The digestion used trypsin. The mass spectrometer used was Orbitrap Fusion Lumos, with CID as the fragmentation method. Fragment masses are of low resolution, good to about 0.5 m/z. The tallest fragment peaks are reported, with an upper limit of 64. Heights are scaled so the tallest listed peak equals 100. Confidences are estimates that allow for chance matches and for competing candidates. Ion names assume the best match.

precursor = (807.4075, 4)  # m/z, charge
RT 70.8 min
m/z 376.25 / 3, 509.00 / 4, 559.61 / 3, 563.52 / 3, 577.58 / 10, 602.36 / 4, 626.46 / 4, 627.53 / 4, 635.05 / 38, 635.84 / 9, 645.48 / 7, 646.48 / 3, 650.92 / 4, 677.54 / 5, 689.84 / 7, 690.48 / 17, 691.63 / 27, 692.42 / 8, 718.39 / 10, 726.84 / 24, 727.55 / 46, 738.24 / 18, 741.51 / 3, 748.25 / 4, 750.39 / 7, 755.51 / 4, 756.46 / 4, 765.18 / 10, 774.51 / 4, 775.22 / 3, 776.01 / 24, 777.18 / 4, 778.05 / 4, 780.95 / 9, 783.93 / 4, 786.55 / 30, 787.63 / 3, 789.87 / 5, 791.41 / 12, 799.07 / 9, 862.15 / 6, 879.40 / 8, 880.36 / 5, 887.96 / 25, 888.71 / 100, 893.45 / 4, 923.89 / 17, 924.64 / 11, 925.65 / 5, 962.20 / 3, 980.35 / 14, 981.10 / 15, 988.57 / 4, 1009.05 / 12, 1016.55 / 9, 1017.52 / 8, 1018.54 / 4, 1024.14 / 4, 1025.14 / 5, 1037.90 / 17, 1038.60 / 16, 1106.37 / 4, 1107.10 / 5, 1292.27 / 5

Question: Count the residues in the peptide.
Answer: Length: 25 residues.

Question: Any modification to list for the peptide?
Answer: Modified: yes (a TMT 6/10/11-plex tag on the N-terminus and a TMT 6/10/11-plex tag on K25).

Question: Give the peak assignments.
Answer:
376.25	y1 +K[+229.1629]
689.84	y10++
887.96	y14++
980.35	y16++ +LA
1037.90	y17++ +D
1106.37	y18++ +H
879.40	b6
1016.55	b7 +H
577.58	b8++ +H
635.05	b9++ +D
691.63	b10++ +L
726.84	b11++ +A
923.89	y15++ or y23+++
880.36	b6 isotope

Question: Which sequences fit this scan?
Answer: [+229.1629]-DNGEFSHHDLAPALDTGTTEEDRLK[+229.1629], probability 99%

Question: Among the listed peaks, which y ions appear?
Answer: y1, y10, y14, y16, y17 and y18.

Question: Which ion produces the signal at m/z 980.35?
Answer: It is y16++ at m/z 980.35: the last 16 residues (LAPALDTGTTEEDRLK), charge 2+.

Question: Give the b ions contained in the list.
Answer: b6, b7, b8, b9, b10 and b11.